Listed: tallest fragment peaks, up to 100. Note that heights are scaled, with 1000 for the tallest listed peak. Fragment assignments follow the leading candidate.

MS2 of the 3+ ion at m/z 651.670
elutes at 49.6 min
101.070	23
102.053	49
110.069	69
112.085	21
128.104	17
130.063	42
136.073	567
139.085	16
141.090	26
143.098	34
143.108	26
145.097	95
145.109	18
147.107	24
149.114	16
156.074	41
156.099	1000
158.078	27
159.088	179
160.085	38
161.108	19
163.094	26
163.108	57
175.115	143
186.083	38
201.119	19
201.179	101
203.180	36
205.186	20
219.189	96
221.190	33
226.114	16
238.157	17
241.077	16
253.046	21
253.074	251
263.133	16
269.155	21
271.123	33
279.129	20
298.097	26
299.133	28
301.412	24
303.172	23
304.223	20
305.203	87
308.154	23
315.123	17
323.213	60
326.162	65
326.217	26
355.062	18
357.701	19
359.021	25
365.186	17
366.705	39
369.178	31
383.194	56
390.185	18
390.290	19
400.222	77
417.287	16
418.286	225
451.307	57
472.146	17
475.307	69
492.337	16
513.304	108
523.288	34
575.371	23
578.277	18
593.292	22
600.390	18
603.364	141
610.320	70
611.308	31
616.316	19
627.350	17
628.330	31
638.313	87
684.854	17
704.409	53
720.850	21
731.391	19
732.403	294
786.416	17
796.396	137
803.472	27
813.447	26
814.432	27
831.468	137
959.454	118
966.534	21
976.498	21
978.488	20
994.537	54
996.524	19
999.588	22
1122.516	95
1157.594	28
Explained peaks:
175.115	y1 +R
303.172	y2 +Q
400.222	y3 +P
513.304	y4 +L
610.320	y5 +N(-17.03)
796.396	y6 +W
959.454	y7 +Y
1122.516	y8 +Y
418.286	b1 +(+304.21)-L
475.307	b2 +G
603.364	b3 +Q
732.403	b4 +E
831.468	b5 +V
994.537	b6 +Y
1157.594	b7 +Y
383.194	y3-NH3
593.292	y5-NH3
390.185	y6-NH3²⁺
575.371	a3
704.409	a4
966.534	a6
101.070	imm(Q)
102.053	imm(E)
112.085	imm(R-NH3)
136.073	imm(Y)
159.088	imm(W)
Best match: (+304.21)-LGQEVYYWN(-17.03)LPQR
Estimated confidence: tentative
Precursor neutral mass: 1951.988 Da

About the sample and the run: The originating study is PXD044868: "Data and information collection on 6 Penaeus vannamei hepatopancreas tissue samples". In terms of species, the sample is from Penaeus vannamei. The proteins had been digested by trypsin. The measurements were made on Q Exactive HF.